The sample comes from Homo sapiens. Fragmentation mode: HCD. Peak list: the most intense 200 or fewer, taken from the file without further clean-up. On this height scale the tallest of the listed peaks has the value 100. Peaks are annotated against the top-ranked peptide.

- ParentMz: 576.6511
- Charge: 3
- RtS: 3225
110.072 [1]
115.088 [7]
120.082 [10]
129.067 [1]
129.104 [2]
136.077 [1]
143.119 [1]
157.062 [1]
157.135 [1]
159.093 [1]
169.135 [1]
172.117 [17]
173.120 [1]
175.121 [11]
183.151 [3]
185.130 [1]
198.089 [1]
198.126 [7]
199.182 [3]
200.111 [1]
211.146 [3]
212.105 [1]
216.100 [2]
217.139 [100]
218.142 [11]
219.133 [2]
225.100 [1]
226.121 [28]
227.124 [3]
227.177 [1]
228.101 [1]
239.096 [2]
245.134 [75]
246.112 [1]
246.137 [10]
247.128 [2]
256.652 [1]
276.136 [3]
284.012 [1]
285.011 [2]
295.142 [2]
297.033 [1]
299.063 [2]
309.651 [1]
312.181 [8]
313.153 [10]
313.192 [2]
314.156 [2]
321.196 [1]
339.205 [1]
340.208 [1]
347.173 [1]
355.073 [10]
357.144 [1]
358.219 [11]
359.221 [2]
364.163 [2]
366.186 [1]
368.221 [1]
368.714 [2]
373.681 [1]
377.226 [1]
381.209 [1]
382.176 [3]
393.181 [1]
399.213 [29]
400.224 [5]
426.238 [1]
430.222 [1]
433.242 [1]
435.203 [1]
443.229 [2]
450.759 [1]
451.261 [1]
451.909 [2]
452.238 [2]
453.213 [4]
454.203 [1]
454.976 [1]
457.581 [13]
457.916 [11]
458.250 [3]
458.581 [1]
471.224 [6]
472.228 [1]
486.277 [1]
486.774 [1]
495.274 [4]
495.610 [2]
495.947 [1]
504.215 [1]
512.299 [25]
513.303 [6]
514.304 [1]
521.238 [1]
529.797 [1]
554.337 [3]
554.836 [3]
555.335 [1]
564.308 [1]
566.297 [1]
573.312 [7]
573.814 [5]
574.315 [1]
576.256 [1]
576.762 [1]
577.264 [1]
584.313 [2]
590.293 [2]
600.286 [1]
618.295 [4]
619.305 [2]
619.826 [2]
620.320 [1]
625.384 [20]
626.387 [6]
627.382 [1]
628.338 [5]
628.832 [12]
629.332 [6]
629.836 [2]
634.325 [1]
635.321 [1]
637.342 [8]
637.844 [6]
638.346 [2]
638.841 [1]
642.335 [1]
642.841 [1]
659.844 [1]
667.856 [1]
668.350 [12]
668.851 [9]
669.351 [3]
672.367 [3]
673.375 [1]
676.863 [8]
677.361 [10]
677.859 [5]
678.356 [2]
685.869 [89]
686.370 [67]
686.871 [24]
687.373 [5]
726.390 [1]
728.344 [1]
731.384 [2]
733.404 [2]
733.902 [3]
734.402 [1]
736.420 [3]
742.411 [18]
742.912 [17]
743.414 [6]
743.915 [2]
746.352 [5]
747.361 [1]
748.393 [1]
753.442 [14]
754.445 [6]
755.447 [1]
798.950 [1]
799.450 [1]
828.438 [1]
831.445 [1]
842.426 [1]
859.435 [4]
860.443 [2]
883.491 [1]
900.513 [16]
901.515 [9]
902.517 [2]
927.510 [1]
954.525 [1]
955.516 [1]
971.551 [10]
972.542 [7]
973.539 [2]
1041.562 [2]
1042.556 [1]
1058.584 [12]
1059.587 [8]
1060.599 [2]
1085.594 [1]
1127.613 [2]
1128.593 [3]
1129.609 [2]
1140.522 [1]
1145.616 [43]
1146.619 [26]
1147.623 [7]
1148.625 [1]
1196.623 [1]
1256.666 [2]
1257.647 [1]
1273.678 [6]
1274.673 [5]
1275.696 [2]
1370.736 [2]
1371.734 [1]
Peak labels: 217.14 a2; 685.87 y12²⁺; 245.13 b2; 686.37 y12²⁺+i; 1145.62 y10; 399.21 y3; 226.12 PQ internal; 1146.62 y10+i; 512.30 y4; 686.87 y12²⁺+2i; 625.38 y5; 742.41 y13²⁺; 742.91 y13²⁺+i; 900.51 y7; 753.44 y6; 457.58 y12³⁺; 628.83 y11-NH3²⁺; 1058.58 y9; 457.92 y12³⁺+i; 175.12 y1; 358.22 b3; 218.14 a2+i; 313.15 PQS internal; 120.08 immonium F; 677.36 y12-NH3²⁺; 971.55 y8; 246.14 b2+i; 901.52 y7+i; 676.86 y12-H2O²⁺; 637.34 y11²⁺; 312.18 y2; 1059.59 y9+i; 198.13 PQ-CO internal; 1147.62 y10+2i; 573.31 y10²⁺; 754.45 y6+i; 626.39 y5+i; 1273.68 y11; 743.41 y13²⁺+2i; 629.33 y11-NH3²⁺+i; 471.22 PQSSA internal; 513.30 y4+i; 637.84 y11²⁺+i; 677.86 y12-NH3²⁺+i; 628.34 y11-H2O²⁺; 687.37 y12²⁺+3i; 573.81 y10²⁺+i; 1274.67 y11+i; 618.30 PQSSAF internal; 495.27 y4-NH3; 458.25 y12³⁺+2i; 227.12 PQ internal+i; 1128.59 y10-NH3; 211.15 LP internal; 736.42 y6-NH3; 199.18 LL-CO internal; 276.14 FQ internal; 733.90 y13-NH3²⁺; 183.15 LP-CO internal; 313.19 y5²⁺; 295.14 PQS-H2O internal; 1060.60 y9+2i; 902.52 y7+2i; 638.35 y11²⁺+2i; 1127.61 y10-H2O; 359.22 b3+i; 368.71 y6-NH3²⁺; 216.10 QS internal; 629.84 y11-NH3²⁺+2i; 733.40 y13-H2O²⁺; 314.16 PQS internal+i; 1041.56 y9-NH3; 678.36 y12-NH3²⁺+2i; 1370.74 y12; 743.92 y13²⁺+3i; 227.18 LL internal; 256.65 y4²⁺; 472.23 PQSSA internal+i; 110.07 immonium H; 450.76 y7²⁺; 339.21 LPQ internal; 368.22 y6-H2O²⁺; 225.10 SH internal; 574.32 y10²⁺+2i; 798.95 y14²⁺; 426.24 LPQS internal; 734.40 y13-NH3²⁺+i; 828.44 b8; 799.45 y14²⁺+i; 228.10 SSA-H2O internal; 529.80 y9²⁺; 1371.73 y12+i; 200.11 y3²⁺; 954.53 y8-NH3; 1148.63 y10+3i; 514.30 y4+2i; 198.09 QS-H2O internal; 755.45 y6+2i; 883.49 y7-NH3; 377.23 y6²⁺; 347.17 AFQ internal; 451.26 y7²⁺+i; 393.18 SSAF internal; 246.11 SSA internal; 486.28 y8²⁺; 564.31 y10-H2O²⁺; 458.58 y12³⁺+3i; 1042.56 y9-NH3+i
Interpretation: MLLPQSSAFQLLSHR - near certain
Modified residues: none | Calculated mass: 1726.9189 Da | Protein's organism: Homo sapiens | Order not fixed by the main ion series: none